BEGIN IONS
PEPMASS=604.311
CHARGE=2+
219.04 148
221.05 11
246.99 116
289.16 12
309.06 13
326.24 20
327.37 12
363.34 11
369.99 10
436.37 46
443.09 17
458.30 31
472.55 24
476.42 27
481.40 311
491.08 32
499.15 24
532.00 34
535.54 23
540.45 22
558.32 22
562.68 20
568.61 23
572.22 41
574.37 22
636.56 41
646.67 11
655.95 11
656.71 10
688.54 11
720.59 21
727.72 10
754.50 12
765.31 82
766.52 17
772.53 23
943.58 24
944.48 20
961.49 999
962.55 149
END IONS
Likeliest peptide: M(ox)VPVETVFNR (99%)
Modifications: oxidation on M1
Formula: C53H86N14O16S
Matched intensity: 80%
Bonds covered: 5 of 9
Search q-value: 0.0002
Protein match: Chemotaxis protein CheA (cheA, P29072)
Position in protein: 354-363
Organism: Bacillus subtilis
Residues whose order the peaks leave open: M1-V2, P3-V4, F8-R10
Fragment matches:
| m/z | ion |
|---|---|
| 961.49 | y8 |
| 481.40 | y8²⁺ |
| 962.55 | y8 isotope |
| 219.04 | a2 |
| 246.99 | b2 |
| 765.31 | y6 |
| 436.37 | y3 |
| 636.56 | y5 |
| 572.22 | b5 |
| 943.58 | y8-H2O |
| 772.53 | b7 |
| 535.54 | y4 |

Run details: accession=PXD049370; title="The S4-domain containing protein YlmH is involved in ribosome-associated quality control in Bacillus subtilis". In terms of species, the sample is from Bacillus subtilis subsp. subtilis str. 168. The study looks for new ribosome rescue factors in Bacillus subtilis and identifies YlmH as a ribosome-associated quality control factor. Proteomics of anti-FLAG pull-downs (YlmH-FLAG, other tagged proteins and an untagged control) confirmed that YlmH co-purifies with 50S ribosomal subunit proteins. Sample details: strain: 168; material: cells; medium: LB; extract: anti-FLAG affinity pull-down, in-gel tryptic digest. Protein cleavage by trypsin. Run on Q Exactive Plus. Expect fragment mass errors of up to 0.5 m/z.